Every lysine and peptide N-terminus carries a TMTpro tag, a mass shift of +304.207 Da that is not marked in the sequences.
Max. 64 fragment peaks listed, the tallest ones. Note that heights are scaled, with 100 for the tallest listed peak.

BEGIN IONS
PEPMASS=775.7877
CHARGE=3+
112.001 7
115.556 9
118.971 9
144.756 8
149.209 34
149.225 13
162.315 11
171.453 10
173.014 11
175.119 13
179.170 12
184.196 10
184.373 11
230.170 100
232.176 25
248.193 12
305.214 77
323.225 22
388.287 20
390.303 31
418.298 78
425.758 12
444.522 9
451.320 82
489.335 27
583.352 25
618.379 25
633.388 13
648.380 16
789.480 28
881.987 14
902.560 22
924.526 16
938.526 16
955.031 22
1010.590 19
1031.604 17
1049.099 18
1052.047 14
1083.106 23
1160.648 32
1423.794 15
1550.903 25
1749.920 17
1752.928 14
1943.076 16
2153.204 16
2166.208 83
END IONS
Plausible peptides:
  IAEKDEEID[-18.0106]QLK | 85%
Bonds covered: 8 of 11 | Precursor neutral mass: 2324.341 Da
Labelled peaks: 451.320 (y1) | 789.480 (y4) | 902.560 (y5) | 1031.604 (y6) | 1160.648 (y7) | 418.298 (b1) | 489.335 (b2) | 618.379 (b3) | 583.352 (b5++) | 1423.794 (b7) | 390.303 (a1) | 633.388 (internal AEK) | 305.214 (tag ion)

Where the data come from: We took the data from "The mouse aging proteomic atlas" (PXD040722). Sample species: Mus musculus. Sample conditions: strain: C57BL/6J; genotype: wild type; mixed in run: ages 6, 15, 24 and 30 months. Cleavage enzyme: trypsin. Which instrument? Orbitrap Fusion Lumos.